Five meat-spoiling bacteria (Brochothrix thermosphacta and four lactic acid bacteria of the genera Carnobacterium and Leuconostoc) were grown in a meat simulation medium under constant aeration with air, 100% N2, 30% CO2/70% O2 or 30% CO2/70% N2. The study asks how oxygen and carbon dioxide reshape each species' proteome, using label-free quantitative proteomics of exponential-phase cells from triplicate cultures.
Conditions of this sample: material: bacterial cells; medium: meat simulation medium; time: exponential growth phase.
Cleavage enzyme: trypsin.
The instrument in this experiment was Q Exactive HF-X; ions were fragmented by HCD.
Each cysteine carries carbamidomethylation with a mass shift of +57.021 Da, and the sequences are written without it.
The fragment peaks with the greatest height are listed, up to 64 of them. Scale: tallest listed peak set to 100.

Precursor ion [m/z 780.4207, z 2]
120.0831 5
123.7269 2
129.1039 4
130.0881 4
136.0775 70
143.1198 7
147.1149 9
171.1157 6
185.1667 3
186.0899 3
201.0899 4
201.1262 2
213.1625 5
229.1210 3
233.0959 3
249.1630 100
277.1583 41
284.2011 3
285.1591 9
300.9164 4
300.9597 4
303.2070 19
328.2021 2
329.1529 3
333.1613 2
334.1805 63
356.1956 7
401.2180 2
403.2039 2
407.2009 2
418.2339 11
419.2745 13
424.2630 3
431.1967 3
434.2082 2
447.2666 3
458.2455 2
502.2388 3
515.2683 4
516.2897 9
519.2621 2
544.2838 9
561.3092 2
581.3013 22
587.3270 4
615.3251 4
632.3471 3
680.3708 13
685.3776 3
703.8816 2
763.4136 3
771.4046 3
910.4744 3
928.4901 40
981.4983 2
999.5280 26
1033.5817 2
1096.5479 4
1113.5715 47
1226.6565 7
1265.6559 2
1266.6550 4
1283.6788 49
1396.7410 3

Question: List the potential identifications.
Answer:
  YLGLNAFTVYDGVK, 0.99

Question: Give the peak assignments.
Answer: 120.08 -> immonium F; 129.10 -> y(1)-H2O; 130.09 -> y(1)-NH3; 136.08 -> immonium Y; 143.12 -> int. LG-CO; 147.11 -> y(1); 171.12 -> int. LG; 186.09 -> int. NA; 201.13 -> int. TV; 249.16 -> a(2); 277.16 -> b(2); 284.20 -> int. LGL; 285.16 -> int. GLN; 303.21 -> y(3); 333.16 -> int. NAF; 334.18 -> b(3); 356.20 -> int. GLNA; 418.23 -> y(4); 434.21 -> int. NAFT; 447.27 -> b(4); 544.28 -> b(5)-NH3; 561.31 -> b(5); 581.30 -> y(5); 615.33 -> b(6)-NH3; 632.35 -> b(6); 680.37 -> y(6); 763.41 -> y(7)-H2O; 910.47 -> y(8)-H2O; 928.49 -> y(8); 999.53 -> y(9); 1096.55 -> y(10)-NH3; 1113.57 -> y(10); 1226.66 -> y(11); 1266.66 -> y(12)-NH3; 1283.68 -> y(12)

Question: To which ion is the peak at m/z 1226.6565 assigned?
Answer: m/z 1226.6565 is identified as y(11), representing the last 11 residues (LNAFTVYDGVK), charge 1+.

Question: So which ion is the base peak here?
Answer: For m/z 249.1630, the assignment is a(2): the first 2 residues (YL), charge 1+, minus CO.

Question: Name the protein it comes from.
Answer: LTA synthase family protein (MX635_10790, A0AAW8RB33, Carnobacterium divergens), residues 202 to 215 (not unique: other genes encoding it, 1).